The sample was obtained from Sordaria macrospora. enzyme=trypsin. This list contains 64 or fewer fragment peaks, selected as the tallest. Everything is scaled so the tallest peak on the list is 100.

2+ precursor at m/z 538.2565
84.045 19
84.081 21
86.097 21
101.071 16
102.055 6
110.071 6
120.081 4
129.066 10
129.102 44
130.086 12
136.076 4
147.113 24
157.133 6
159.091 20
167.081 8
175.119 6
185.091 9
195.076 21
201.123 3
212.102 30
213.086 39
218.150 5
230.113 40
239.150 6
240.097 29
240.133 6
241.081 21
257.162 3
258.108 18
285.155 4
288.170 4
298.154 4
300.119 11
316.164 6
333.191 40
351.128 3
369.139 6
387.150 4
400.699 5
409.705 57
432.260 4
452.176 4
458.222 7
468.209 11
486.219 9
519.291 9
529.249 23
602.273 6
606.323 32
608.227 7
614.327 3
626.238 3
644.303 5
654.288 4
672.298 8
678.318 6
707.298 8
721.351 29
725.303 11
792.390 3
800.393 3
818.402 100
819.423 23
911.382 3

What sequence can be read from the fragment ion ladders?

The 2+ precursor at m/z 538.2565 corresponds to a neutral mass of 1074.498 Da.

The y series goes from the C-terminus, and its starting value is water plus a proton (19.018):
y1 147.113: +128.095 = K
y2 333.191: +186.078 = W
y3 432.260: +99.069 = V
y4 519.291: +87.031 = S
y5 606.323: +87.032 = S
y6 721.351: +115.028 = D
y7 818.402: +97.051 = P
Taking the last y ion from MH+ leaves 257.10 = perhaps A + W, or E + Q (order unknown)

Putting the steps together: {257.10}PDSSVWK. This is not a full sequence.

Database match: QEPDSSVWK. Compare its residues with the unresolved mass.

The gap of 257.10 is QE, calculated 257.101.
Its calculated mass is 1074.498 Da, and the precursor gives 1074.498.

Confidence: near certain, 99%
Annotated peaks: 84.045 is Imm-E-H2O, 84.081 is Imm-K-NH3, 101.071 is a1, 102.055 is Imm-E, 129.102 is y1-H2O, 130.086 is y1-NH3, 147.113 is y1, 159.091 is Imm-W, 185.091 is int PD-CO, 213.086 is int PD, 230.113 is a2, 240.097 is b2-H2O, 241.081 is b2-NH3, 258.108 is b2, 300.119 is int PDS, 316.164 is y2-NH3, 333.191 is y2, 387.150 is int PDSS, 400.699 is y7-H2O^2, 409.705 is y7^2, 432.260 is y3, 452.176 is b4-H2O, 486.219 is int PDSSV, 519.291 is y4, 529.249 is prec-H2O^2, 606.323 is y5, 626.238 is b6-H2O, 672.298 is int PDSSVW, 721.351 is y6, 725.303 is b7-H2O, 800.393 is y7-H2O, 818.402 is y7, 911.382 is b8-H2O